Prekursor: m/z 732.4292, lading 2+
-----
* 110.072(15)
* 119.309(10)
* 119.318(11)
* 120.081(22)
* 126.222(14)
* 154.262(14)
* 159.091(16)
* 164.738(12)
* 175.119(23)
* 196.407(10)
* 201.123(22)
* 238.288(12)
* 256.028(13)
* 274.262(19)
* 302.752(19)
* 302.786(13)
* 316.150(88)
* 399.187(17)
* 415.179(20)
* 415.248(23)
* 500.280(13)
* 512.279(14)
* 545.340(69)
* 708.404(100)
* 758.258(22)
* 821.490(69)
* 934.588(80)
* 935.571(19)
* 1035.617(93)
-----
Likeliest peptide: LSDLTLLYGLLSR [99%]
Monoisotopic mass: 1462.8395 Da
Precursor error: +2.9 ppm
Share of listed intensity explained: 53%
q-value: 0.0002
Order not fixed by the main ion series: L1-S2, T5-L6, G9-S12
Ions assigned: {"175.119": "y1", "201.123": "b2", "316.150": "b3", "545.340": "y5", "708.404": "y6", "821.490": "y7", "1035.617": "y9"}

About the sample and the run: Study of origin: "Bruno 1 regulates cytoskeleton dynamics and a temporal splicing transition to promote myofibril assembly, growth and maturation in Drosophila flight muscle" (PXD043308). The sample was taken from Drosophila melanogaster. Sample details: material: flight muscle. The digestion used trypsin. Acquired on Q Exactive HF with HCD.